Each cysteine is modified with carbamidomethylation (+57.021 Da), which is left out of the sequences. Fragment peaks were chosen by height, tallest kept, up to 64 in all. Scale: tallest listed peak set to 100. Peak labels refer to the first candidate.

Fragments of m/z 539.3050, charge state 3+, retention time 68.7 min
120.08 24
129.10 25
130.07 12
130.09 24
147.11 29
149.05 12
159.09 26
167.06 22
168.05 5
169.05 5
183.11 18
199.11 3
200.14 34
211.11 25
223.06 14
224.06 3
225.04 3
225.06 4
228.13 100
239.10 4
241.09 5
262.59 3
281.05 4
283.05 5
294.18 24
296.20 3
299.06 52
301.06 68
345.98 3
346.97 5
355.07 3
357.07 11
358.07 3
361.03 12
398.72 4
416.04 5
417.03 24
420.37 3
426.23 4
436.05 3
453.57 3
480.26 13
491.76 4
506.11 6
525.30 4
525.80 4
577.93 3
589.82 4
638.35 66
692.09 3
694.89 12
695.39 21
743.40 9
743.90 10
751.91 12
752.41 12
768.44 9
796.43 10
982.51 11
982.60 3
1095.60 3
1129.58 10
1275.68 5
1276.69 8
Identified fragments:
147.11	y1
294.18	y2
480.26	y3
525.30	y8++
589.82	y9++
1275.68	y10
638.35	y10++
694.89	y11++
751.91	y12++
228.13	b2
129.10	y1-H2O
130.09	y1-NH3
743.40	y12-NH3++
211.11	b2-NH3
200.14	a2
120.08	F immonium
159.09	W immonium
525.80	y8++ isotope
695.39	y11++ isotope
743.90	y12-NH3++ isotope
752.41	y12++ isotope
Candidates:
#1 INLPESRVQVWFK | 99%
Modifications: none; Elemental formula: C76H118N20O19; Theoretical neutral mass: 1614.8882 Da; Error: +3.1 ppm; Explained intensity: 55%; Measured neutral mass: 1614.893 Da

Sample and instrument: Organism(s): Homo sapiens. The study develops a proteomic method to map SUMO2 modification sites on a proteome-wide scale. Human cells expressing 6His-tagged SUMO2 with a T90K mutation were used; SUMO2-conjugated proteins were purified and digested, and diGly-lysine remnant peptides were immunoprecipitated and analysed by LC-MS/MS, with heat shock among the conditions. Sample conditions: material: cells; method: Q Exactive LC-MS/MS. Fragmented by HCD.